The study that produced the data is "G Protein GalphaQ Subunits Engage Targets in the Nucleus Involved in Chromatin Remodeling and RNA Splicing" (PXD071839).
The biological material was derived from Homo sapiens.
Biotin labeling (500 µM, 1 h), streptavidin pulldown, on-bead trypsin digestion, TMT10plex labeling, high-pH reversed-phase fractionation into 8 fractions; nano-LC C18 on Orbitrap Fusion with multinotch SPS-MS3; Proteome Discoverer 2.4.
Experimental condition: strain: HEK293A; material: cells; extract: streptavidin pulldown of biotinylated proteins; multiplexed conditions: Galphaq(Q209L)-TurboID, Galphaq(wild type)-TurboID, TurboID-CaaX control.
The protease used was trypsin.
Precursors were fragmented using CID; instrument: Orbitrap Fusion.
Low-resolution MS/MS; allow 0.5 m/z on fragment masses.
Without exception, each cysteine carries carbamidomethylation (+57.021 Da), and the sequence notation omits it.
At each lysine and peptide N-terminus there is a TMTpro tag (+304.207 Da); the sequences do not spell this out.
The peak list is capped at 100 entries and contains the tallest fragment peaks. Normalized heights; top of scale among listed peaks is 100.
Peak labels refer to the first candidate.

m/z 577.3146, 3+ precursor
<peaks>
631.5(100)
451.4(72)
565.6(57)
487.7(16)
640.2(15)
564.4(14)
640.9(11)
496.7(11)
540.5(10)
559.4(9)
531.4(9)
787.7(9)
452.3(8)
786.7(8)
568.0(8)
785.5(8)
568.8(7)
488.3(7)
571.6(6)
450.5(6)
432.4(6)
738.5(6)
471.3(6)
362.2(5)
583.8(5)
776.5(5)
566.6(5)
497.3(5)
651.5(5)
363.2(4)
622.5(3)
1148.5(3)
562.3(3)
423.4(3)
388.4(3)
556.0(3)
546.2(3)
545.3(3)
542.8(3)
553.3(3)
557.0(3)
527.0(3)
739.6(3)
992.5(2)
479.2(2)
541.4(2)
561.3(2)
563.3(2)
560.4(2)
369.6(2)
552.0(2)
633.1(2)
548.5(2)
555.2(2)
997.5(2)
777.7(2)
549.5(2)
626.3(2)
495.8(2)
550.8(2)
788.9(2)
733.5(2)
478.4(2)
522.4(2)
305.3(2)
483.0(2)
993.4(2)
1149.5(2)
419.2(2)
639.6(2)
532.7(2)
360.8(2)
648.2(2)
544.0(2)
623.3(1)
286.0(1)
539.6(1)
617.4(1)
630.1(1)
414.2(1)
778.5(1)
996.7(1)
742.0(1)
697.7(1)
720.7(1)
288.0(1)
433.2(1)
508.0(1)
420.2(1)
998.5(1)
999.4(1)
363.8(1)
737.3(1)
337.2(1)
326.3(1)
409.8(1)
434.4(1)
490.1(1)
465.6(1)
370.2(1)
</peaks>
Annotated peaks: 451.4 -> y1 +K; 564.4 -> y2 +L; 651.5 -> y3 +S; 738.5 -> y4 +S; 548.5 -> b2 +NE; 776.5 -> b5 +GGN; 432.4 -> b6^2+ +S; 992.5 -> b7 +E; 496.7 -> b7^2+; 540.5 -> b8^2+ +S; 640.2 -> b10^2+ +SL; 487.7 -> b7-H2O^2+; 631.5 -> b10-H2O^2+; 531.4 -> b8-H2O^2+ or b2-NH3; 452.3 -> y1 M+1; 739.6 -> y4 M+1; 993.4 -> b7 M+1
Suggested sequence: NEGGNSESSLK, probability 0.99
Chemical formula: C59[13C]14H122N16[15N]4O27 | Calculated monoisotopic mass: 1728.9139 Da | Precursor mass error: +4.6 ppm | Share of listed intensity explained: 50% | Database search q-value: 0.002 | From protein: MAX gene-associated protein (MGA, Q8IWI9) | Location: 807-817 | Organism: Homo sapiens | Stretches of unproven order: N1-E2, G3-N5